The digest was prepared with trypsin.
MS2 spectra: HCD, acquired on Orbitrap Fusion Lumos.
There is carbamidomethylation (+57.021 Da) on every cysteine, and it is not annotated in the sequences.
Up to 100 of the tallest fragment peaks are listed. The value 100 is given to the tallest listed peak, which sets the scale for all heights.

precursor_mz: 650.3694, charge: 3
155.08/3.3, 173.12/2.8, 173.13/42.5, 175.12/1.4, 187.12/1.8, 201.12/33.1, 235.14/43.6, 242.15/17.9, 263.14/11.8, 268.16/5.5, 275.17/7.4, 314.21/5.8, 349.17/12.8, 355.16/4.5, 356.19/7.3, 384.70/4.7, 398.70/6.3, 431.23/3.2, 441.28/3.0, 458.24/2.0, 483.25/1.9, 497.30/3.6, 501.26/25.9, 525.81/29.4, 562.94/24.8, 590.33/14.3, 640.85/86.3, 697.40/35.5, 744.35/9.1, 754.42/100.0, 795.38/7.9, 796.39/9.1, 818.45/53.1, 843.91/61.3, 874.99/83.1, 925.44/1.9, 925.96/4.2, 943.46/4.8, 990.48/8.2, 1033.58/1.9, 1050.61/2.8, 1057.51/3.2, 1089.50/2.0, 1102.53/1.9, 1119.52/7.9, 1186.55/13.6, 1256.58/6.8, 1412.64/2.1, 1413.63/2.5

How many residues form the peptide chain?
18 amino acid residues.

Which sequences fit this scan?
- TVLQNITEGPIVAQGRPR 99%

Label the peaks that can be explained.
y_1 at 175.12, y_9++ at 497.30, y_10 at 1050.61, y_10++ at 525.81, y_11++ at 590.33, y_12++ at 640.85, y_13++ at 697.40, y_14++ at 754.42, y_15++ at 818.45, y_16++ at 874.99, b_2 at 201.12, b_3 at 314.21, y_10-NH3 at 1033.58, a_2 at 173.13, int GP at 155.08, int LQ at 242.15, int GPI at 268.16, int LQN at 356.19
Probable second peptide in the scan: VYPGLYHEVFNEPEQK (3+, m/z 650.32): b_2 at 263.14, y_2 at 275.17, y_4 at 501.26, y_6 at 744.35, y_8 at 990.48, y_9 at 1119.52, y_10 at 1256.58